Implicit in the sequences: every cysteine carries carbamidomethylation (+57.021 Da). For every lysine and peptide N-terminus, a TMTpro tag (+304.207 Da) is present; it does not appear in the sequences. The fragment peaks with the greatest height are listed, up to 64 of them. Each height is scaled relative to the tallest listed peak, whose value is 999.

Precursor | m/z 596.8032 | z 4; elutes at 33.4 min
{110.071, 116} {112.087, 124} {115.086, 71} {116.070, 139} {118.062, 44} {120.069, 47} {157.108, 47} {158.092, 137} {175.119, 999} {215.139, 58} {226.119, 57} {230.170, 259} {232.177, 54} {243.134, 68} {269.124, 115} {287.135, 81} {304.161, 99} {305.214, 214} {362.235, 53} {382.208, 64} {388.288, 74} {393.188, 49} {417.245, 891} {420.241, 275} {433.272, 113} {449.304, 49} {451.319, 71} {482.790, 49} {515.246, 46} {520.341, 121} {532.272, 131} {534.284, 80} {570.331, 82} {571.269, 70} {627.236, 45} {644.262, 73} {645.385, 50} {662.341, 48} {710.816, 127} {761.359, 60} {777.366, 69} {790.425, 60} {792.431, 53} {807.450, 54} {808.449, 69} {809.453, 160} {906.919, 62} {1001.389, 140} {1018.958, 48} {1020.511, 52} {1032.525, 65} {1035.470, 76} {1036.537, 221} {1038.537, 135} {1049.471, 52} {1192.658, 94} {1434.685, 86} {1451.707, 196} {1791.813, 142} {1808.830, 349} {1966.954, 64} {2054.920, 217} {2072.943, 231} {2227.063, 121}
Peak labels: 175.119 = y1 +R; 304.161 = y2 +E; 417.245 = y3 +L; 532.272 = y4 +D; 482.790 = y5(2+) +K; 420.241 = b1 +D; 534.284 = b2 +N; 662.341 = b3 +Q; 777.366 = b4 +D; 710.816 = b9(2+); 157.108 = y1-H2O; 158.092 = y1-NH3; 287.135 = y2-NH3; 515.246 = y4-NH3; 215.139 = int. LE-CO; 243.134 = int. LE; 112.087 = imm(R-NH3); 305.214 = cleaved tag
Plausible peptides:
#1 DNQDREENDKDLER, 0.99
Molecular formula: C84[13C]14H160N26[15N]4O38 | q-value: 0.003 | Protein: Eukaryotic translation initiation factor 3 subunit A (Eif3a, P23116) | Species: Mus musculus | Observed mass: 2383.184 Da | Order taken from the database: R5-D9

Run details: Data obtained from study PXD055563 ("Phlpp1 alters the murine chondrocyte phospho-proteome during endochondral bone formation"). Biological source: Mus musculus. Experimental condition: material: chondrocytes; extract: total protein (unenriched); fraction: 06. The peptides come from proteins digested with trypsin. MS instrument: Orbitrap Fusion Lumos.